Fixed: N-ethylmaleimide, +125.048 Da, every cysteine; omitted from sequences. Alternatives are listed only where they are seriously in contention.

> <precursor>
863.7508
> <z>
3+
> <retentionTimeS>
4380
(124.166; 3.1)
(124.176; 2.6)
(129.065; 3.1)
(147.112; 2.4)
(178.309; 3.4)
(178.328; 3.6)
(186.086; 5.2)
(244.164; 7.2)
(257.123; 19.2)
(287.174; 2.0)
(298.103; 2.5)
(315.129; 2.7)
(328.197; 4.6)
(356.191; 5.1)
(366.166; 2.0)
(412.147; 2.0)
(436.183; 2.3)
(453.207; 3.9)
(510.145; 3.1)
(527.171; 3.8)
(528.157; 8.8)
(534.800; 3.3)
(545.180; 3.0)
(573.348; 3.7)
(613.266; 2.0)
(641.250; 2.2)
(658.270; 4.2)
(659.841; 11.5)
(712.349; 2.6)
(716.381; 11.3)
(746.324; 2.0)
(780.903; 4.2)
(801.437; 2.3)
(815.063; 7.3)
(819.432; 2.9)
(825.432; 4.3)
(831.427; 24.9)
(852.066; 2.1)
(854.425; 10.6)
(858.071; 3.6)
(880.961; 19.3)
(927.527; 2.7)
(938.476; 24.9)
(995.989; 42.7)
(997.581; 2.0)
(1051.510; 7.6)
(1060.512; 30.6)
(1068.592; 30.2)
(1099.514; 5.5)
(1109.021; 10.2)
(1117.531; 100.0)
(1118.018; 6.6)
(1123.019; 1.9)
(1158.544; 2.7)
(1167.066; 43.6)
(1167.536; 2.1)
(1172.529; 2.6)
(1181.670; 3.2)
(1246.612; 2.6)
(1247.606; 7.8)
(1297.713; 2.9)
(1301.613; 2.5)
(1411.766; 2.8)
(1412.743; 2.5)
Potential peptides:
* AGQVNEDDVTELPQEYLDLERR: confident, 99%
Modified residues: none
Chemical formula: C109H173N31O42
Theoretical neutral mass: 2588.2354 Da
Error: -1.9 ppm
Matched intensity: 69%
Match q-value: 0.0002
Precursor neutral mass: 2588.231 Da
Stretches of unproven order: A1-G2, P13-D18, L19-R22
Assigned peaks: y18^2 1117.531, y19^2 1167.066, y16^2 995.989, y17^2 1060.512, y13^2 831.427, y15^2 938.476, y14^2 880.961, b3 257.123, y10^2 659.841, y11^2 716.381, y18-NH3^2 1109.021, y17-H2O^2 1051.510, internal GQ 186.086, b4 356.191, a4 328.197, y12^2 780.903, b5-NH3 453.207, y4 573.348, precursor-NH3^3 858.071, b2 129.065, y19-NH3^2 1158.544, y4^2 287.174

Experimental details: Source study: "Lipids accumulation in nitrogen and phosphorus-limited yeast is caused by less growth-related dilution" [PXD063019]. The study covers Yarrowia lipolytica and Rhodotorula toruloides. Conditions of this sample: strain: IFO0880; material: cells; method: label-free data-dependent acquisition, Orbitrap Fusion Lumos. Proteolysis: trypsin. Note that fragmentation was by HCD.